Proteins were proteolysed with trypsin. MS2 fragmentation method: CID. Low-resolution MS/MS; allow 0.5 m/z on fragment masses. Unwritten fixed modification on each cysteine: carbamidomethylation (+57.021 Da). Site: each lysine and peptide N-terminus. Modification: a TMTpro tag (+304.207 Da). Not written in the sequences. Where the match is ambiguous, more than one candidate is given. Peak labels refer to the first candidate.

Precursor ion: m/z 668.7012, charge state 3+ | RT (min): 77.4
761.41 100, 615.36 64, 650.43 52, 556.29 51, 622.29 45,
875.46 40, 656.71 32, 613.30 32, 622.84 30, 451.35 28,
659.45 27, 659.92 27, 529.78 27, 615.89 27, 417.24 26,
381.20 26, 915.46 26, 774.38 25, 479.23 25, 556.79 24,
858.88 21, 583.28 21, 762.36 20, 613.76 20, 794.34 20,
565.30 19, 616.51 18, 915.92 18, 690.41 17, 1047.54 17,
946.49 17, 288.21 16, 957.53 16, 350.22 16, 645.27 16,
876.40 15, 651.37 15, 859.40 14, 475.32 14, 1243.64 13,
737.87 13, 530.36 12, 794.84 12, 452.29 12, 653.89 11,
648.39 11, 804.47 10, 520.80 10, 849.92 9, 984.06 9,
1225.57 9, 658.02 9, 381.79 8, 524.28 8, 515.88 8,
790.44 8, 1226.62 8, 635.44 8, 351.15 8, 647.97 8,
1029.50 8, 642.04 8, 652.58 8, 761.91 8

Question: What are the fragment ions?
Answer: 288.21 is y2; 417.24 is y3; 530.36 is y4; 645.27 is y5; 774.38 is y6; 875.46 is y7; 946.49 is y8; 1047.54 is y9; 524.28 is y9 2+; 1243.64 is y11; 622.29 is y11 2+; 658.02 is y12 2+; 475.32 is b2; 690.41 is b4; 761.41 is b5; 957.53 is b7; 529.78 is b8 2+; 615.89 is b10 2+; 737.87 is b12 2+; 794.34 is b13 2+; 858.88 is b14 2+; 915.46 is b15 2+; 613.30 is y11-H2O 2+; 520.80 is b8-H2O 2+; 556.29 is b9-H2O 2+; 849.92 is b14-H2O 2+; 876.40 is y7 isotope

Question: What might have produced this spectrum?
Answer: GISQAPVTATEDLEIR
Estimated probability: 99%

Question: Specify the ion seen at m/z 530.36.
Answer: Peak at m/z 530.36, assigned y4: the last 4 residues (LEIR), charge 1+.

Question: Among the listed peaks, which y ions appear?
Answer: y2, y3, y4, y5, y6, y7, y8, y9, y11 and y12.

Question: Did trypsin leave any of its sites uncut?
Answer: Zero missed sites.

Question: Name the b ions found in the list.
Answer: b2, b4, b5, b7, b8, b10, b12, b13, b14 and b15.